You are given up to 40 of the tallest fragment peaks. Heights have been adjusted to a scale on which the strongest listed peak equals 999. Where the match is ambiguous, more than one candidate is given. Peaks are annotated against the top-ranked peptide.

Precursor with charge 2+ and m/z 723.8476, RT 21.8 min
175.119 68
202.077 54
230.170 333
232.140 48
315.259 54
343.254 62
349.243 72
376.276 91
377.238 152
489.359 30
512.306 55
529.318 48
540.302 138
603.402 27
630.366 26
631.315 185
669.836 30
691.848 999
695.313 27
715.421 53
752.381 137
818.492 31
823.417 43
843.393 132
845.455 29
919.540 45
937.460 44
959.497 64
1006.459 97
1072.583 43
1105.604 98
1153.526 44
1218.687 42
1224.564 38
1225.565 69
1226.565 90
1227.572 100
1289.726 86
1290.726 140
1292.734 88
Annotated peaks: y(1) = 175.12, tag ion = 230.17, a(1) = 349.24, b(1) = 377.24, a(2) = 512.31, b(2) = 540.30, y(6)-CH4SO = 631.32, precursor-CH4SO++ = 691.85, y(6) = 695.31, b(4) = 752.38, b(5) = 823.42, y(8)-CH4SO = 843.39, b(6) = 937.46, y(9)-CH4SO = 1006.46
Shortlist:
* [TMT6plex]-FYPDANSTM[Oxidation]R | 0.99
Modifications: a TMT 6/10/11-plex tag on the N-terminus and oxidation on M9; Elemental formula: C60[13C]4H96N15[15N]O20S; Precursor mass error: -0.4 ppm; Bonds covered: 6 of 9; Precursor neutral mass: 1445.681 Da
Likely interfering peptide: [TMT6plex]-IGETSQNIK[TMT6plex] (2+, m/z 724.43): y(1) = 376.28, y(2) = 489.36, b(3) = 529.32, y(3) = 603.40, b(4) = 630.37, y(5) = 818.49, b(6) = 845.46, y(6) = 919.54, b(7) = 959.50, b(8) = 1072.58, y(8) = 1105.60

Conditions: The analysed material came from Chryseobacterium sp. P567. Sample details: strain: WX1; material: cells; time: 24 h; medium: doxycycline degradation medium. Digestion: trypsin. MS/MS on Orbitrap Exploris 480, fragmentation by HCD.